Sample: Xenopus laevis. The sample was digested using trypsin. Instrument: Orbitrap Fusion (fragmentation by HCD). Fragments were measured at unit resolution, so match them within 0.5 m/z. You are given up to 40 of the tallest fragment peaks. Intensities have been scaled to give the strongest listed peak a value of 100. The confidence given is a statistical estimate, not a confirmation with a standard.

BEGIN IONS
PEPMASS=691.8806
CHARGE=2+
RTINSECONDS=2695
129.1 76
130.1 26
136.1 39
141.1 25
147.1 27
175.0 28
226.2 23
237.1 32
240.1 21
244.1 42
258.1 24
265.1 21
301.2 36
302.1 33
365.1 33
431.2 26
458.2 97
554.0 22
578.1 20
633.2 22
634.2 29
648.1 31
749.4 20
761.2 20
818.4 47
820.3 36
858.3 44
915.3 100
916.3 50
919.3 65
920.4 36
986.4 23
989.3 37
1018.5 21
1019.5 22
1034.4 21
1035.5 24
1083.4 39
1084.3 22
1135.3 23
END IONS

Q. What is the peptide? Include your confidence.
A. VQHVVADAGAFLR
Confidence in the match: 99%
Could also be: none found

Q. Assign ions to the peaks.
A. 175.0 = y(1) +R, 820.3 = y(8), 919.3 = y(9) +V, 1018.5 = y(10) +V, 578.1 = y(11)(2+) +H, 365.1 = b(3) +VQH, 633.2 = y(12)-18(2+), 634.2 = y(6) or b(6), 749.4 = y(7) or b(7), 920.4 = y(9) M+1

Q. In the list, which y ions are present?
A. y1, y8, y9, y10 and y11.

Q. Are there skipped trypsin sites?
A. Count: 0.